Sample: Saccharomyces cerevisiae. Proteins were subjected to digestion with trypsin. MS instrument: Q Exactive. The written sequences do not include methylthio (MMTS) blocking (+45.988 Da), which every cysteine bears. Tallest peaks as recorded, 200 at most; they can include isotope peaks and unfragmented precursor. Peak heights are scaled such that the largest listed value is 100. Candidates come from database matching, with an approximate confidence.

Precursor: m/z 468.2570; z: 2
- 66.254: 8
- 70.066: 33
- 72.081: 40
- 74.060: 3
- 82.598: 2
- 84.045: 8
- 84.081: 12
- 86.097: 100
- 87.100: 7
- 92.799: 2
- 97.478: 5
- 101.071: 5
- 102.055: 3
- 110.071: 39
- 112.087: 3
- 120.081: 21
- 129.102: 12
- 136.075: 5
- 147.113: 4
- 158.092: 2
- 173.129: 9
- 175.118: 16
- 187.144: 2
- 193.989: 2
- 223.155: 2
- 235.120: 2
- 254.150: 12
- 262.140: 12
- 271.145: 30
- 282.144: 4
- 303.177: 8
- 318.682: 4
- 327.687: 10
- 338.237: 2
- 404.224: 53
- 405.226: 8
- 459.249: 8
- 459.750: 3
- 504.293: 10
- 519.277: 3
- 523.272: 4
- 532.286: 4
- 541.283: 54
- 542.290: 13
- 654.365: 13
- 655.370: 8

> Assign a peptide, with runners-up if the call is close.
[Gln->pyro-Glu]-QAVLHTQR
Confidence: 0.99

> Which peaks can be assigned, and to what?
72.081 is imm V; 74.060 is imm T; 84.045 is a(1)+; 86.097 is imm L/I; 87.100 is imm L/I isotope; 101.071 is imm Q; 110.071 is imm H; 112.087 is imm R-NH3; 158.092 is y(1)-NH3+; 175.118 is y(1)+; 254.150 is a(3)+; 262.140 is y(4)-H2O++; 271.145 is y(4)++; 282.144 is b(3)+; 303.177 is y(2)+; 318.682 is y(5)-H2O++; 327.687 is y(5)++; 404.224 is y(3)+; 405.226 is y(3)+ isotope; 459.249 is parent-H2O++; 459.750 is parent-H2O++ isotope; 504.293 is a(5)+; 523.272 is y(4)-H2O+; 532.286 is b(5)+; 541.283 is y(4)+; 542.290 is y(4)+ isotope; 654.365 is y(5)+; 655.370 is y(5)+ isotope

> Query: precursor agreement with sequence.
From the calculated m/z, 468.2565, an error of +1.1 ppm follows.

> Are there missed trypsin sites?
No.

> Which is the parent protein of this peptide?
Protein MAM3 (MAM3, Q12296), residues 554 to 561.

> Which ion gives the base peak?
The signal at m/z 86.097 corresponds to imm L/I, namely the immonium ion of leucine or isoleucine.